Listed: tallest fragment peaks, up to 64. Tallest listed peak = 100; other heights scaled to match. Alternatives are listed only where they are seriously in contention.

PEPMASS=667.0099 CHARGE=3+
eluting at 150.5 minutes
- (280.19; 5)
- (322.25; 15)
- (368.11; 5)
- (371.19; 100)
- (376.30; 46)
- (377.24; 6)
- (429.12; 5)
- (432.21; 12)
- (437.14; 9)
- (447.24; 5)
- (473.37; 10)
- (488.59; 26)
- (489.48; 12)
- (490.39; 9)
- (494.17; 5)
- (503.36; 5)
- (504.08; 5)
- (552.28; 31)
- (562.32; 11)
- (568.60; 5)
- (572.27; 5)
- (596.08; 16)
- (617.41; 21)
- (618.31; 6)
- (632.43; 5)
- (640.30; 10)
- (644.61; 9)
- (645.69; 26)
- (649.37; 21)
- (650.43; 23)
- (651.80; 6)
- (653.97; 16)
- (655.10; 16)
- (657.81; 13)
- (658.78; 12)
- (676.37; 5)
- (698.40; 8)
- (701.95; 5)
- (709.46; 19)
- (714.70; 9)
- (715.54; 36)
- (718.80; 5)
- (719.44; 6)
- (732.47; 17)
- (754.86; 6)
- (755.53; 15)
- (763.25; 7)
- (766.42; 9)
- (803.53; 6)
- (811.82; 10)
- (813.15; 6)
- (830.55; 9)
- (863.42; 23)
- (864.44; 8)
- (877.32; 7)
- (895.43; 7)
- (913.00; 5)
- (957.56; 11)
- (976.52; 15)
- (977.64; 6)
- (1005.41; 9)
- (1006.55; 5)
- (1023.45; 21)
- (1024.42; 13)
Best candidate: [TMT6plex]-FIQNMIQETLDDFR 99%
Mods: a TMT 6/10/11-plex tag on the N-terminus
Matched intensity: 33%
Backbone bonds with an ion: 11 of 13
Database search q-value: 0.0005
Source protein: Protein NEDD1 (NEDD1, Q8NHV4)
Organism: Homo sapiens
Order taken from the database: Q3-N4, T9-L10
Marked peaks: {"322.25": "y2", "377.24": "b1", "437.14": "y3", "552.28": "y4", "617.41": "b8^2", "715.54": "b10-H2O^2", "732.47": "b4", "755.53": "y12^2", "766.42": "y6", "811.82": "y13^2", "830.55": "b12-H2O^2", "863.42": "b5", "864.44": "b5+i", "895.43": "y7", "913.00": "b13^2", "976.52": "b6", "977.64": "b6+i", "1023.45": "y8", "1024.42": "y8+i"}

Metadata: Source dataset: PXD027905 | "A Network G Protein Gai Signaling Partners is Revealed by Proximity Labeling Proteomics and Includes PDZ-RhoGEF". organism=Homo sapiens. Cleavage enzyme: trypsin. Note that the data were acquired on Orbitrap Fusion with CID fragmentation. Low-resolution MS/MS; allow 0.5 m/z on fragment masses.